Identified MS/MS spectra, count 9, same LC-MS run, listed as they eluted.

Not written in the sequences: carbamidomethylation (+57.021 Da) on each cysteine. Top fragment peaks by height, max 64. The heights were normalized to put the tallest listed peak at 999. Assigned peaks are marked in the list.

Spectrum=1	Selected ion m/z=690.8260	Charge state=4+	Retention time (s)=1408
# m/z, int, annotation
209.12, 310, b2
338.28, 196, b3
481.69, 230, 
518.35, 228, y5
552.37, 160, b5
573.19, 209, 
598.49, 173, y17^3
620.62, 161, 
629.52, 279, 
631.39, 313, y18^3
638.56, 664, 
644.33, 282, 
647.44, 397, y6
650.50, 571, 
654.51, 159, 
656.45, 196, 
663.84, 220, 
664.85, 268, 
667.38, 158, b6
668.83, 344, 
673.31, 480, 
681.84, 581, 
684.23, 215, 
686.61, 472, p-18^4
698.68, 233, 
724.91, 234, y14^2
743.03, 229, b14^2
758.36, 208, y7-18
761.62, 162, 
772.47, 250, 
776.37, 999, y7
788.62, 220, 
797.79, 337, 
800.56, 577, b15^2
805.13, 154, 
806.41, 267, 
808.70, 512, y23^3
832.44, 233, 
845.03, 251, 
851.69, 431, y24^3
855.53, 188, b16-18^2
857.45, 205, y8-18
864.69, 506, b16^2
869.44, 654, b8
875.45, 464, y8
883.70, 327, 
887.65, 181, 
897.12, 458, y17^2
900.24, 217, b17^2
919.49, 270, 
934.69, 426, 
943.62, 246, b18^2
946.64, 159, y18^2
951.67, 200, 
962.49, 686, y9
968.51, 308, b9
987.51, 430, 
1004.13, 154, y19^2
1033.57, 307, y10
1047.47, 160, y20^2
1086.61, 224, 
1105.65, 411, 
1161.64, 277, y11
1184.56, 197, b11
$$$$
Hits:
1. AHETLDSDVSEKTADQASVEEGKGEK (prob. 0.99)
Share of listed intensity explained: 53%
Residues whose order the peaks leave open: A1-H2, T4-L5, S10-E11, T13-A14, G22-K26

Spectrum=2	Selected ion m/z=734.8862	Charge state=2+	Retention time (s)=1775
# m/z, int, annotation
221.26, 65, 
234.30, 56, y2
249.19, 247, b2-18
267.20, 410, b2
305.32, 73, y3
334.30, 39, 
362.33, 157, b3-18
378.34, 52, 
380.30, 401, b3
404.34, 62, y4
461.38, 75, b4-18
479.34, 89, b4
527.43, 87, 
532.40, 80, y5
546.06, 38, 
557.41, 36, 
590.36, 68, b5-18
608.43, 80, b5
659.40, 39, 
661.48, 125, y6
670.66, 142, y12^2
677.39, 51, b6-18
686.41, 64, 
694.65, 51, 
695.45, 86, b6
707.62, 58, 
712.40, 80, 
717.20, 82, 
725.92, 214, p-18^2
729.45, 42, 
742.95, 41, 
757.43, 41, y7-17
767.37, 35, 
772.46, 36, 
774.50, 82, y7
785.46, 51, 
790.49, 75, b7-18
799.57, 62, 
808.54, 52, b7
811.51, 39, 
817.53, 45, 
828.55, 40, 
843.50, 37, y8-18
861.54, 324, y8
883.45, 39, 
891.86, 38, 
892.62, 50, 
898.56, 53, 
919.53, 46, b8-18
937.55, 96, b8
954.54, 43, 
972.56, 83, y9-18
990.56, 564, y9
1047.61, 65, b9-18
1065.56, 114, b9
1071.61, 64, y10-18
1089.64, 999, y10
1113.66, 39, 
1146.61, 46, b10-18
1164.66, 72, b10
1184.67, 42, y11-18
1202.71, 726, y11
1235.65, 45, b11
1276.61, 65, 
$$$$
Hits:
1. EHIVESIEQVASK (prob. 0.99)
Share of listed intensity explained: 81%
Residues whose order the peaks leave open: S12-K13

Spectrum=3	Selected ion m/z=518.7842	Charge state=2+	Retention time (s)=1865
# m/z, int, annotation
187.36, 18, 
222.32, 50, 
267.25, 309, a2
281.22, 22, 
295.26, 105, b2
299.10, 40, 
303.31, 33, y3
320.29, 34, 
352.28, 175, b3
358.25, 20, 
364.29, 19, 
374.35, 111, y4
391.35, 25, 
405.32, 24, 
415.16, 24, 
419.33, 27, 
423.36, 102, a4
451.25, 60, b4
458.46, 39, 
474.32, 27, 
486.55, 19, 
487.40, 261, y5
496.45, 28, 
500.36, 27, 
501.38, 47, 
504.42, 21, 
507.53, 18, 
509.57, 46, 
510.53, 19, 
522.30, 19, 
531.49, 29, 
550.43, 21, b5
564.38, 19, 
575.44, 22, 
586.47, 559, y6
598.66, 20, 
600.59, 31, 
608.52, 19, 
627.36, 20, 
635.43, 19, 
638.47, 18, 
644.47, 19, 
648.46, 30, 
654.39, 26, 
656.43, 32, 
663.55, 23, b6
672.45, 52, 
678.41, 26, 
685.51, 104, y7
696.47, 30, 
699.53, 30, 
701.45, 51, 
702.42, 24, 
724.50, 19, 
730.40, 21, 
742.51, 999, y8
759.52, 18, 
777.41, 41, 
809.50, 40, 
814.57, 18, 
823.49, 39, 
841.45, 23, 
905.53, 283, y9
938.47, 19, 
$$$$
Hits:
1. MYGVVLAAGR (prob. 0.99)
Share of listed intensity explained: 70%
Residues whose order the peaks leave open: A8-R10

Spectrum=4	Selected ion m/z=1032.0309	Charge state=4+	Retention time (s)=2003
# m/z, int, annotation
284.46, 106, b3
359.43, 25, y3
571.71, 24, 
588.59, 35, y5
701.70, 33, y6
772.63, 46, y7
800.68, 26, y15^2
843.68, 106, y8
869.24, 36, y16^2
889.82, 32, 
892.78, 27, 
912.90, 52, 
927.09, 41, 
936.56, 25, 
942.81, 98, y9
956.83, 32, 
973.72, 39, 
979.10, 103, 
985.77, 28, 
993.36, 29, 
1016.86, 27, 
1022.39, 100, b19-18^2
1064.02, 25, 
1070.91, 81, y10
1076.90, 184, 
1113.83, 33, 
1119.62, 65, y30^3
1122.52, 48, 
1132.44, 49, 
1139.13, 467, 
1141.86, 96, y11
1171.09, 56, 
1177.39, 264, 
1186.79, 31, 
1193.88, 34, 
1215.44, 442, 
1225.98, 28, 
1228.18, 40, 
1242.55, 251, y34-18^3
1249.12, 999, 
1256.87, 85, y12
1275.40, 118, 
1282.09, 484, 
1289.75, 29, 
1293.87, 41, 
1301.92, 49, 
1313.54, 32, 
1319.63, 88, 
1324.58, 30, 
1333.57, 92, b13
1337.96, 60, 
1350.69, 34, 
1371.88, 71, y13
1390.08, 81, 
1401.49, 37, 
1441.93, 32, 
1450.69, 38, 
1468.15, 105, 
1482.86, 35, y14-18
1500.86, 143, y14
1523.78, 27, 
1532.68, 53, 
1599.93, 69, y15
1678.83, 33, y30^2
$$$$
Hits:
1. GIIVTNDGDYEGVISEREILQSHVEDDAKVAALTKPSR (prob. 0.90)
Share of listed intensity explained: 27%
Residues whose order the peaks leave open: G1-I3, V4-G8, D9-V13, I14-S22, T34-K35, P36-R38

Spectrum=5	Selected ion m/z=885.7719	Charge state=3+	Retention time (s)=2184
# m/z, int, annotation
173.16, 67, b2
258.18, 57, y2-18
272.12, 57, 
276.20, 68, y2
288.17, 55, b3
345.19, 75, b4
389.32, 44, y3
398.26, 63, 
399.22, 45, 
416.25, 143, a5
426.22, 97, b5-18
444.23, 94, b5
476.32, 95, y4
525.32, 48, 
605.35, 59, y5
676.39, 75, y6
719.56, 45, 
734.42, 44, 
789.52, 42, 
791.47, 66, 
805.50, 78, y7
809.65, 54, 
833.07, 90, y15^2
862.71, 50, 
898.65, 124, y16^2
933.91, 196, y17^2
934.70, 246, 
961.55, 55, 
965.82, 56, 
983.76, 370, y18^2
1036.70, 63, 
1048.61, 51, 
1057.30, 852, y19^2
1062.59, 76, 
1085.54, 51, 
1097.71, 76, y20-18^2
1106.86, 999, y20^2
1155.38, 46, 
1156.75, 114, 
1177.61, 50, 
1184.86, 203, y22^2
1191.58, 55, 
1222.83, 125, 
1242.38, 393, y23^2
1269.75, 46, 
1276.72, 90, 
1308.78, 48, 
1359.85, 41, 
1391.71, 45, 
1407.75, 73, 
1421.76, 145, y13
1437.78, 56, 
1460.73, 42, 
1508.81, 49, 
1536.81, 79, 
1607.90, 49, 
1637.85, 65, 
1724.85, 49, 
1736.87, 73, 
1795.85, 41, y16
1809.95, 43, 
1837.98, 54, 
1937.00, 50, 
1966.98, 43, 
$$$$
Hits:
1. TADGVVFVAMSRPSSTLMEAESIEK (prob. 0.99)
Share of listed intensity explained: 64%
Residues whose order the peaks leave open: T1-A2, S11-R12, P13-M18, E24-K25

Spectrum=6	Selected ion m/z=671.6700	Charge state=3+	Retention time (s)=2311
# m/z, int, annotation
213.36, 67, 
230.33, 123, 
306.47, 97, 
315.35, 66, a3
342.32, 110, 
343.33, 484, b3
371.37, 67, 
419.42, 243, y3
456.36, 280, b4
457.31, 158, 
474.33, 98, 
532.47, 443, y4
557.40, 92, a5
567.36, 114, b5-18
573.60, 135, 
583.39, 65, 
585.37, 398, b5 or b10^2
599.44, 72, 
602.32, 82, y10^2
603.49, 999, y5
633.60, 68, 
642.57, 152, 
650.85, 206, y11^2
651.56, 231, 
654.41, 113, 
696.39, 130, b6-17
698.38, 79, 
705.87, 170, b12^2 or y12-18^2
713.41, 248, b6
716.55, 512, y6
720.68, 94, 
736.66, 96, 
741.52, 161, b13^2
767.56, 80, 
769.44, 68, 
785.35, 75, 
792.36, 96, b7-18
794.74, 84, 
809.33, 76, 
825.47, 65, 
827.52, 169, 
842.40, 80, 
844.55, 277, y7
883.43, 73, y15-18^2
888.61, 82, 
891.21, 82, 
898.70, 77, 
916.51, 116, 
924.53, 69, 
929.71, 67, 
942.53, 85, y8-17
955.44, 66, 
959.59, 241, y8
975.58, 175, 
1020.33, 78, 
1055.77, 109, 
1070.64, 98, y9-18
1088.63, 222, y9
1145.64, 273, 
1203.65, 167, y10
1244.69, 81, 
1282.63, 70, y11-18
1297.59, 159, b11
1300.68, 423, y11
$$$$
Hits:
1. NDLIEQPDEDQLALLMR (prob. 0.99)
Share of listed intensity explained: 63%
Residues whose order the peaks leave open: N1-L3, E5-Q6, L15-R17

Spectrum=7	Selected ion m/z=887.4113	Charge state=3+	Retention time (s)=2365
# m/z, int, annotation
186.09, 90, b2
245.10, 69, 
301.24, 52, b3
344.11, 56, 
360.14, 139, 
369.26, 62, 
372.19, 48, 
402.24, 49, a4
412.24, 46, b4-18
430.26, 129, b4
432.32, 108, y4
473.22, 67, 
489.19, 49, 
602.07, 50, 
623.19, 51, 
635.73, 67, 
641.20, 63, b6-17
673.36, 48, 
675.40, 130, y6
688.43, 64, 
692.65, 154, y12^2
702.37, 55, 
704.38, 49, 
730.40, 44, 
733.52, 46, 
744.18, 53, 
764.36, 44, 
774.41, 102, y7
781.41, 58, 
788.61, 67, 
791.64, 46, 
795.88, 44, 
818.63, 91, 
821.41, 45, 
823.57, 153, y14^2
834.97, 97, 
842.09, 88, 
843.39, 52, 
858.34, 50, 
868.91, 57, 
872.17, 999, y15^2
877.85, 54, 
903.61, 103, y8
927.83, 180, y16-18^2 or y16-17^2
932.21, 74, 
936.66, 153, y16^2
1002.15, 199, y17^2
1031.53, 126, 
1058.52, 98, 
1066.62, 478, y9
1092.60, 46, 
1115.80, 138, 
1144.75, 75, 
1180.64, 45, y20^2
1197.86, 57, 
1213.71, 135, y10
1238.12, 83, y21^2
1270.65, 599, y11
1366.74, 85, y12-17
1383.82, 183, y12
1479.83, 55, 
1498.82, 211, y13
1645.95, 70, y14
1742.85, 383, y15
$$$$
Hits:
1. NADEVEMEPFDLGFYEVKDVTGR (prob. 0.99)
Share of listed intensity explained: 67%
Residues whose order the peaks leave open: N1-A2, V5-E6, K18-D19, V20-R23

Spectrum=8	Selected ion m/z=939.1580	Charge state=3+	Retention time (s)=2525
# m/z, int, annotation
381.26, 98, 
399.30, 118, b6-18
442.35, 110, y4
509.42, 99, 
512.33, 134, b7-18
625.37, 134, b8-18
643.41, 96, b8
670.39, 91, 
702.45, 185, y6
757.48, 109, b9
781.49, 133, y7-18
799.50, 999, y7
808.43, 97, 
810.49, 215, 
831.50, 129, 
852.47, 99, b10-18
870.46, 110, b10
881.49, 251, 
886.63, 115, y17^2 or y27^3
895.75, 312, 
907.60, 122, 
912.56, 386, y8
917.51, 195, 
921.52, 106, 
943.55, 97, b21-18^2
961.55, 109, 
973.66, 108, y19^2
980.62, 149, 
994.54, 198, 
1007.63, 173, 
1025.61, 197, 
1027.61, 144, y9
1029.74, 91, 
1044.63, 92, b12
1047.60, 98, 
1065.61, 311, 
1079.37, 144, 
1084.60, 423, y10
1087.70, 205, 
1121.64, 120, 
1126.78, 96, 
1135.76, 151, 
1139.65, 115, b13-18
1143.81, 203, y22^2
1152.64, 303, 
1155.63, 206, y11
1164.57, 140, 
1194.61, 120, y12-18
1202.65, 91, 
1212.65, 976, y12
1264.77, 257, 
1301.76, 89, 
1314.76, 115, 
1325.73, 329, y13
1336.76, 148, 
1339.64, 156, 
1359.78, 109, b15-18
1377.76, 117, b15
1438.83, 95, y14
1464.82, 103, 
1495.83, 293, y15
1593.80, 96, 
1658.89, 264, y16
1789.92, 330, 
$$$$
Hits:
1. SAGGGSIINLSSIYGLIGAGDLPPYHASK (prob. 0.99)
Share of listed intensity explained: 53%
Residues whose order the peaks leave open: S1-I7, P24-Y25, H26-K29

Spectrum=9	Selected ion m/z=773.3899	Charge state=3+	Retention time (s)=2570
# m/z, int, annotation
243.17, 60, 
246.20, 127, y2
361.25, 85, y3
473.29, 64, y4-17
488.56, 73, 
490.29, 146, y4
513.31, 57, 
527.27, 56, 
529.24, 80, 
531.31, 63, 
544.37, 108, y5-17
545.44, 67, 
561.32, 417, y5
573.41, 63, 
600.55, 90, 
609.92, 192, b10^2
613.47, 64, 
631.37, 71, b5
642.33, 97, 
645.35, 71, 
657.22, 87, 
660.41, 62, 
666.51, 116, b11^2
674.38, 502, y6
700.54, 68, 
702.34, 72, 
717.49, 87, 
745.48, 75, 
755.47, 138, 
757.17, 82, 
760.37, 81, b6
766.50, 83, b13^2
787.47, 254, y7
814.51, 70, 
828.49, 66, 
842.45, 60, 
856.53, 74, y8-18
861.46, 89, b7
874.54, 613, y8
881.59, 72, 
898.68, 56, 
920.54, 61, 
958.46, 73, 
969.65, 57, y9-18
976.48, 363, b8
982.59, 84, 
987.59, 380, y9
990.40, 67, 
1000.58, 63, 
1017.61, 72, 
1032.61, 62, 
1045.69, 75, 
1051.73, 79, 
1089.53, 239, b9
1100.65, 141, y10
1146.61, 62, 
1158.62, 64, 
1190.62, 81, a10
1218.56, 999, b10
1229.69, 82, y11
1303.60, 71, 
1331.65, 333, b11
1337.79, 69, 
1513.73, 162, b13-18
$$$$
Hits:
1. MRDLDETDLEILSLLAEDAR (prob. 0.99)
Share of listed intensity explained: 68%
Residues whose order the peaks leave open: M1-D5, A19-R20

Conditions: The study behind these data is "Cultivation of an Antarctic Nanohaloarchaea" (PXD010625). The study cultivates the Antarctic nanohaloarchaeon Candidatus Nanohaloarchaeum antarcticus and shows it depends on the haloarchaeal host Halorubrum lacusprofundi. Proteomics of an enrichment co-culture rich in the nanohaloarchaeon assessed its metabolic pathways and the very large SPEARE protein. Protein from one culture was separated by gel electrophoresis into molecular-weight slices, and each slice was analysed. Conditions of this sample: run type: fraction series; organism: Candidatus Nanohaloarchaeum antarcticus with Halorubrum lacusprofundi (enrichment co-culture); material: cells (whole cell protein extract); extract: SDS-PAGE gel slice, in-gel trypsin digest; fraction: gel slice below 52 kDa. Peptides were generated by digestion with trypsin. Data were collected on Orbitrap Fusion Lumos. Fragment m/z values are accurate only to about 0.5.